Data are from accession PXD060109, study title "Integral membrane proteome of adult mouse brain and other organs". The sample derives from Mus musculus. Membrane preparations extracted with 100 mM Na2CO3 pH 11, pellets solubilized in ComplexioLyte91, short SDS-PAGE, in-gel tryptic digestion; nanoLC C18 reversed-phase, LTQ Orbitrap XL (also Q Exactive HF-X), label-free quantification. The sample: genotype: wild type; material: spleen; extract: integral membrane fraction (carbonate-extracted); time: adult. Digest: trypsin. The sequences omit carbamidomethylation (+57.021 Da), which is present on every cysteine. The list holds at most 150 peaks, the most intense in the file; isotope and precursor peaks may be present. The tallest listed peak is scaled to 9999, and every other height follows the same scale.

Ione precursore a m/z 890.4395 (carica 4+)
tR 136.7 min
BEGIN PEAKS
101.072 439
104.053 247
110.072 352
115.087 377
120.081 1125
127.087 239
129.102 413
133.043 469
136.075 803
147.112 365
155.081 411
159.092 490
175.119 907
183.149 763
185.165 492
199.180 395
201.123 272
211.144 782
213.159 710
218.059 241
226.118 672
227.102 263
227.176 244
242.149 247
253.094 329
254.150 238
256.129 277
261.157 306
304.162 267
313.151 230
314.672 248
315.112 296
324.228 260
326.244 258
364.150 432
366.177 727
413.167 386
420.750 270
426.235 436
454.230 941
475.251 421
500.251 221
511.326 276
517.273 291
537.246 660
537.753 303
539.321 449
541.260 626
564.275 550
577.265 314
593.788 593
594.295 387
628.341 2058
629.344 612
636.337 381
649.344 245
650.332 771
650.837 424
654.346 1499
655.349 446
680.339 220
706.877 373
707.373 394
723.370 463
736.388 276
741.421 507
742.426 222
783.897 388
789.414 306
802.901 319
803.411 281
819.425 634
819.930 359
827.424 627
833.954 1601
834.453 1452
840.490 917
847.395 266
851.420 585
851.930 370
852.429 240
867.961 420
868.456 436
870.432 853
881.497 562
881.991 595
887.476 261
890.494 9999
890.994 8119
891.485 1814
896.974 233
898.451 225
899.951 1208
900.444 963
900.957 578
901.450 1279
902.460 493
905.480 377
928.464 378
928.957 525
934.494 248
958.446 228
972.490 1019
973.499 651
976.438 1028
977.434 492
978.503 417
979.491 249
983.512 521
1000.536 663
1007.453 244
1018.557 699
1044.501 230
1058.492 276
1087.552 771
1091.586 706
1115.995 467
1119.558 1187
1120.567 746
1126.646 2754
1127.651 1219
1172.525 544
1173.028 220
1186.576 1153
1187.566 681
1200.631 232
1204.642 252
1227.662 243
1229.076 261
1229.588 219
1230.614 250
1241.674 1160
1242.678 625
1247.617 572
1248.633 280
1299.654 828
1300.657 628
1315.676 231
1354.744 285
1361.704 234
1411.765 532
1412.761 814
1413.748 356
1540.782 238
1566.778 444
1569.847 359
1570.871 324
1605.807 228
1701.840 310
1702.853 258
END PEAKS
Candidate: DHLPTPGEEPLILMCGPPPM(+15.99)IQFACLPNLER (confident)
Calculated mass: 3557.7179 Da; Precursor mass error: +3.1 ppm; Cleavages seen: 21 of 30; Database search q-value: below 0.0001; Source protein: NADH-cytochrome b5 reductase 3 (Cyb5r3, Q9DCN2); Position in protein: 260-290; Taxon: Mus musculus; Neutral mass: 3557.729 Da
Marked peaks: imm. Q (101.072), imm. M (104.053), imm. H (110.072), imm. F (120.081), imm. C(cam) (133.043), y1+ (175.119), b2+ (253.094), int. TPG (256.129), y2+ (304.162), y5++ (314.672), int. CGP (315.112), int. PLI (324.228), b3+ (366.177), int. PGEE (413.167), int. PNLE (454.230), b10++ (537.246), b5+ (564.275), b11++ (593.788), b11++ isotope (594.295), y5+ (628.341), y5+ isotope (629.344), b12++ (650.332), b12++ isotope (650.837), int. PPPM(+15.99)IQ (680.339), b13++ (706.877), b13++ isotope (707.373), y6+ (741.421), y6+ isotope (742.426), y13++ (802.901), y14-CH4SO++ (819.425), y14-CH4SO++ isotope (819.930), b8+ (847.395), y14++ (851.420), y15++ (899.951), y7+ (901.450), y7+ isotope (902.460), y16++ (928.464), y8+ (972.490), y8+ isotope (973.499), b9+ (976.438), b9+ isotope (977.434), y9+ (1119.558), y9+ isotope (1120.567), b11+ (1186.576), y10+ (1247.617), b12+ (1299.654), b12+ isotope (1300.657), b13+ (1412.761), y14+ (1701.840), y14+ isotope (1702.853)
Probably mixed in: LTLM(+15.99)PVYALPQLDLSCPLLQQNK, charge 3, m/z 891.15; its peaks: y1+ (147.112), y2+ (261.157), y4+ (517.273), y7+ (840.490), b8+ (905.480), b9+ (1018.557), y9+ (1087.552), y10+ (1200.631)